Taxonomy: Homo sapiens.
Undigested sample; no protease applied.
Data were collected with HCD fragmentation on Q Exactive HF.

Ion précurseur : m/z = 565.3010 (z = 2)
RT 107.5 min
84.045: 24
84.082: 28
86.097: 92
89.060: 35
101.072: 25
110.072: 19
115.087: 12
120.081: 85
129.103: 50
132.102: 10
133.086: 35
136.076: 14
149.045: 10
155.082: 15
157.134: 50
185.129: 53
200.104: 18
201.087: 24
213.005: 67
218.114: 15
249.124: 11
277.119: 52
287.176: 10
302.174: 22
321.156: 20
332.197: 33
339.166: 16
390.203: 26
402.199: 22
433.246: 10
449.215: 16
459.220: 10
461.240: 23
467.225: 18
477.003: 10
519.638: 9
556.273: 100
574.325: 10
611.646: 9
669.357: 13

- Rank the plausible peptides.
  ALFELPGPSQA, probability 99%

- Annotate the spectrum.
  y_2 at 218.114, y_4 at 402.199, y_5 at 459.220, y_6 at 556.273, y_7 at 669.357, b_2 at 185.129, b_3 at 332.197, b_4 at 461.240, b_5 at 574.325, y_2-H2O at 200.104, y_2-NH3 at 201.087, a_2 at 157.134, a_4 at 433.246, internal-PG at 155.082, internal-FE-CO at 249.124, internal-FE at 277.119, internal-PGPS at 339.166, internal-LFE at 390.203, internal-PGPSQ at 467.225, imm E-H2O at 84.045, imm L/I at 86.097, imm Q at 101.072, imm F at 120.081

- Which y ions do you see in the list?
  y2, y4, y5, y6 and y7.

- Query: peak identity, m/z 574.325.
  The m/z 574.325 peak is b_5, meaning the first 5 residues (ALFEL), charge 1+.